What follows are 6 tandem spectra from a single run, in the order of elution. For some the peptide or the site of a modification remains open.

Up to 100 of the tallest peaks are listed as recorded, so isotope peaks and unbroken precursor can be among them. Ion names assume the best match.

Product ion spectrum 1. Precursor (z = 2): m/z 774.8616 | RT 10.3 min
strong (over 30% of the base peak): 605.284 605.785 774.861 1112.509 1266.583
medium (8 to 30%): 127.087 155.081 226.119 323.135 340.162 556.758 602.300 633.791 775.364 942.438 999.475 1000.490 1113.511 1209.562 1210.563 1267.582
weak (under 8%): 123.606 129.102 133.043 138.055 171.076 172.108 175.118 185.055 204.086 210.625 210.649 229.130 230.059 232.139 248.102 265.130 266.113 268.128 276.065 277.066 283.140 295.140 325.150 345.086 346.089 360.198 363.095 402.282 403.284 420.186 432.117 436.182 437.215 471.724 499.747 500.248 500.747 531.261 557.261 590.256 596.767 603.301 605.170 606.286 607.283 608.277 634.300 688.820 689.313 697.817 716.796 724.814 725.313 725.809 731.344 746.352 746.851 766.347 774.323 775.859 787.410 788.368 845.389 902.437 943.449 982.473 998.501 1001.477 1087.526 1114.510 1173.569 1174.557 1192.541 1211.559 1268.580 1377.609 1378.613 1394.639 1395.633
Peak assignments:
175.118 y1
232.139 y2
360.198 y3
531.261 y5
602.300 y6
731.344 y7
788.368 y8
845.389 y9
942.438 y10
471.724 y10^2
1112.509 y12
556.758 y12^2
1209.562 y13
605.284 y13^2
1266.583 y14
633.791 y14^2
1394.639 y15
697.817 y15^2
746.352 y16^2
155.081 b2
283.140 b3
340.162 b4
437.215 b5
1192.541 y13-NH3
596.767 y13-NH3^2
1377.609 y15-NH3
688.820 y15-H2O^2
265.130 b3-H2O
266.113 b3-NH3
323.135 b4-NH3
420.186 b5-NH3
590.256 b7-NH3
127.087 a2
766.347 p-NH3^2
774.861 p^2
171.076 P[Oxidation]G internal
226.119 PQ internal
268.128 GPP[Oxidation] internal
325.150 GPP[Oxidation]G internal
557.261 y12^2 13C
603.301 y6 13C
605.785 y13^2 13C
606.286 y13^2 13C2
746.851 y16^2 13C
775.364 p^2 13C
775.859 p^2 13C2
943.449 y10 13C
1113.511 y12 13C
1114.510 y12 13C2
1210.563 y13 13C
1211.559 y13 13C2
1267.582 y14 13C
1268.580 y14 13C2
1378.613 y15-NH3 13C
1395.633 y15 13C
Top candidate: GPQGPP[Oxidation]GPGGEAGNQGR (confidence 75%)

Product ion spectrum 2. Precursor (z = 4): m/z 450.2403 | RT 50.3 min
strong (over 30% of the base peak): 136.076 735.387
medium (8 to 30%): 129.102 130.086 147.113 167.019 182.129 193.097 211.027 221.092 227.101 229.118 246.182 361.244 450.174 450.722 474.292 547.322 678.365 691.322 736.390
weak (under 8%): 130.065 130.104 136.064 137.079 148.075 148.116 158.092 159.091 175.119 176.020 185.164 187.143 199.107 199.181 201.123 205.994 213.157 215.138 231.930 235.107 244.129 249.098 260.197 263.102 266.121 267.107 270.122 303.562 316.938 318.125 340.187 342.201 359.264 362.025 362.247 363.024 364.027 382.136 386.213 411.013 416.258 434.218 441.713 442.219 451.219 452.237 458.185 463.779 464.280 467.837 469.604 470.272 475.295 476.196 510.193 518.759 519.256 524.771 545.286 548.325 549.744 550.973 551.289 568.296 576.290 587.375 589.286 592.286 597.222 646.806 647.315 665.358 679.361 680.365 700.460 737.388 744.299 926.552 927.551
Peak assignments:
147.113 y1
246.182 y2
359.264 y3
474.292 y4
587.375 y5
700.460 y6
926.552 y8
463.779 y8^2
469.604 y12^3
263.102 b2
744.299 b6
549.744 b9^2
551.289 b14^3
129.102 y1-H2O
130.086 y1-NH3
235.107 a2
130.104 y1-H2O 13C
148.116 y1 13C
464.280 y8^2 13C
475.295 y4 13C
927.551 y8 13C
Top candidate: FDEHQSKPEILN[Deamidated]LVK (confidence 99%)
Modified residues: deamidation on N12
Cleavages seen: 10 of 14

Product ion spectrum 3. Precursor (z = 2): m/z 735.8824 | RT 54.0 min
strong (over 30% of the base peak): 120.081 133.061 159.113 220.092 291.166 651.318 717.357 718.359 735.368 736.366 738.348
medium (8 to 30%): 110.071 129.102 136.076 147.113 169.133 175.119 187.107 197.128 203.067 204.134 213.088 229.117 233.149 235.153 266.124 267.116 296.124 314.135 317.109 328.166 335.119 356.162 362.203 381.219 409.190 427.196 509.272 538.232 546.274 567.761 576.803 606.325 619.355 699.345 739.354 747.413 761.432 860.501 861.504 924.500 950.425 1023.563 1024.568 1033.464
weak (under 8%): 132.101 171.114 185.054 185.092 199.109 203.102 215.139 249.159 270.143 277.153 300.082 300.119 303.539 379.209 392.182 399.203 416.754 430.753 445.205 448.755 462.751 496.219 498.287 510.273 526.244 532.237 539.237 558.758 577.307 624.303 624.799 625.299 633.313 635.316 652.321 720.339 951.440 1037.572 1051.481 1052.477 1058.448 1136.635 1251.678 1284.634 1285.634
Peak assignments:
133.061 y1
220.092 y2
335.119 y3
197.128 b2
619.355 b6
747.413 b7
860.501 b8
430.753 b8^2
1023.563 b9
1136.635 b10
1251.678 b11
203.067 y2-NH3
317.109 y3-H2O
169.133 a2
270.143 PTA internal
379.209 IHQ internal
392.182 YLD internal
110.071 imm(H)
136.076 imm(Y)
861.504 b8 13C
1024.568 b9 13C
Top candidate: VPTAIHQLYLDSN (confidence 99%)
Modified residues: none
Cleavages seen: 8 of 12

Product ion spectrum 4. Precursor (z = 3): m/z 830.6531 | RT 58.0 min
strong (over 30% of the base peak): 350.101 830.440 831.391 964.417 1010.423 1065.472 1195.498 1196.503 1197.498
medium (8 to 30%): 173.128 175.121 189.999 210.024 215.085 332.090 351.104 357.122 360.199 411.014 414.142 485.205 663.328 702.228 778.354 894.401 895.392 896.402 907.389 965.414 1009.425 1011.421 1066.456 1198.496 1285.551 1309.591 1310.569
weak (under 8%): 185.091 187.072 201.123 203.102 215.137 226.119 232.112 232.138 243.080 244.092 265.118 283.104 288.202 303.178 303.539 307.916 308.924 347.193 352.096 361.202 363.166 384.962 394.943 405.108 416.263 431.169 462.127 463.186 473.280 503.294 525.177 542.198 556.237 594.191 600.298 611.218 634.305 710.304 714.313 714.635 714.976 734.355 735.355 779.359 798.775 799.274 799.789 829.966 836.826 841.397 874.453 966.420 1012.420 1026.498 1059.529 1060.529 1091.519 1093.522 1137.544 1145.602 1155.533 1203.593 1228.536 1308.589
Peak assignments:
175.121 y1
288.202 y2
416.263 y3
503.294 y4
663.328 y5
778.354 y6
907.389 y7
964.417 y8
1065.472 y9
1228.536 y10
1285.551 y11
243.080 b2
357.122 b3
414.142 b4
542.198 b5
702.228 b6
836.826 y14-NH3^2
525.177 b5-NH3
215.085 a2
405.108 C[Carbamidomethyl]DE internal
462.127 C[Carbamidomethyl]DEG internal
779.359 y6 13C
965.414 y8 13C
966.420 y8 13C2
Top candidate: C[Pyro-carbamidomethyl]VNGQC[Carbamidomethyl]VC[Carbamidomethyl]DEGYTGEDC[Carbamidomethyl]SQLR (confidence 75%)

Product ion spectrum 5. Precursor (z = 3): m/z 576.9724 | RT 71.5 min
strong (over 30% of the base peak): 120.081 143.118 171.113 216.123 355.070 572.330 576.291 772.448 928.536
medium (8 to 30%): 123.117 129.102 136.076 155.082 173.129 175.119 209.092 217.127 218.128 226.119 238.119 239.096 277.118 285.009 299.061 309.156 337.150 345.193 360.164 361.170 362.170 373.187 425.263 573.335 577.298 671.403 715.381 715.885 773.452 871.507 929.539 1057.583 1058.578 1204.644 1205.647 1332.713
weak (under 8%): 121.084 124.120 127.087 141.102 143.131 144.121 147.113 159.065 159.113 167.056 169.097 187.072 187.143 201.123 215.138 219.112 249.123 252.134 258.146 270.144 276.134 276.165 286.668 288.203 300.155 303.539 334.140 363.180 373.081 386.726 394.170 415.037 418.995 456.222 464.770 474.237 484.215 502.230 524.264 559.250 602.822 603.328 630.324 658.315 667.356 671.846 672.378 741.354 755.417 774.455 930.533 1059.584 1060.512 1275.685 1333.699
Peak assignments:
175.119 y1
288.203 y2
425.263 y3
572.330 y4
286.668 y4^2
671.403 y5
772.448 y6
386.726 y6^2
871.507 y7
928.536 y8
464.770 y8^2
1057.583 y9
1204.644 y10
602.822 y10^2
1275.685 y11
1332.713 y12
715.381 y13^2
171.113 b2
300.155 b3
755.417 y6-NH3
143.118 a2
127.087 PG-CO internal
155.082 PG internal
173.129 VT-CO internal
187.072 EG internal
201.123 VT internal
219.112 AF internal
226.119 PGA internal
249.123 FE-CO internal
258.146 GVT internal
276.134 GAF internal
277.118 FE internal
334.140 FEG internal
373.187 PGAF internal
502.230 PGAFE internal
559.250 PGAFEG internal
120.081 imm(F)
121.084 imm(F) 13C
144.121 a2 13C
573.335 y4 13C
603.328 y10^2 13C
715.885 y13^2 13C
773.452 y6 13C
774.455 y6 13C2
929.539 y8 13C
1058.578 y9 13C
1059.584 y9 13C2
1205.647 y10 13C
Top candidate: GIEPGAFEGVTVFHIR (confidence 99%)
Modified residues: none
Cleavages seen: 14 of 15

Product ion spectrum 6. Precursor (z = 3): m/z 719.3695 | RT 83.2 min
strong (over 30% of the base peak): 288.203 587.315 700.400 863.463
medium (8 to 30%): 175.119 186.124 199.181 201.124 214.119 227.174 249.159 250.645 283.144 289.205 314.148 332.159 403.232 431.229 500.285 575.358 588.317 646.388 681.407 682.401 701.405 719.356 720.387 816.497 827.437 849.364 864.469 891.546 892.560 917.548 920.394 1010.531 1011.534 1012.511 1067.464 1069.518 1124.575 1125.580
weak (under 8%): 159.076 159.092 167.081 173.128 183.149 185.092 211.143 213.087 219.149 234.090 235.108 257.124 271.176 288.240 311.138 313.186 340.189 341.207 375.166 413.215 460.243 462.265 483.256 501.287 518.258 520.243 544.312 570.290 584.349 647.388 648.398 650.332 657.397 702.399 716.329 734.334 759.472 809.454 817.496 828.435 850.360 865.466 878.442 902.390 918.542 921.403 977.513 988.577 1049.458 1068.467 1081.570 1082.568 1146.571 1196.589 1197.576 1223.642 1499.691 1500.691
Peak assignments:
175.119 y1
288.203 y2
403.232 y3
500.285 y4
250.645 y4^2
587.315 y5
700.400 y6
863.463 y7
1010.531 y8
1081.570 y9
1196.589 y10
1499.691 y13
227.174 b2
657.397 b6
1146.571 b11
271.176 y2-NH3
483.256 y4-NH3
570.290 y5-NH3
199.181 a2
167.081 PS-H2O internal
173.128 LS-CO internal
183.149 LP-CO internal
185.092 PS internal
201.124 LS internal
211.143 LP internal
213.087 PD internal
235.108 SF internal
283.144 FY-CO internal
311.138 FY internal
314.148 PSF-H2O internal
332.159 PSF internal
431.229 PSFV internal
518.258 PSFVS internal
289.205 y2 13C
501.287 y4 13C
588.317 y5 13C
701.405 y6 13C
864.469 y7 13C
865.466 y7 13C2
1011.534 y8 13C
1082.568 y9 13C
1500.691 y13 13C
Top candidate: LLPSFVSSEN[Deamidated]AFYLSPDIR (confidence 98%)
Modified residues: deamidation on N10
Cleavages seen: 12 of 18

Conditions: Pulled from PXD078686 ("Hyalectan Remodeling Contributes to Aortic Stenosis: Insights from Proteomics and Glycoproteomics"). The sample under study is from Homo sapiens. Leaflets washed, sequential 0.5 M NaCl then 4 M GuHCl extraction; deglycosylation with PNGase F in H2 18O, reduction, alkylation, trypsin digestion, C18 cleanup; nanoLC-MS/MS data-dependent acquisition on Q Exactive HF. Conditions of this sample: material: aortic valve leaflet; extract: 4 M guanidine hydrochloride extract (core matrisome), deglycosylated. The peptides come from proteins digested with trypsin. Peptides were fragmented with HCD and the spectra were recorded on Q Exactive HF.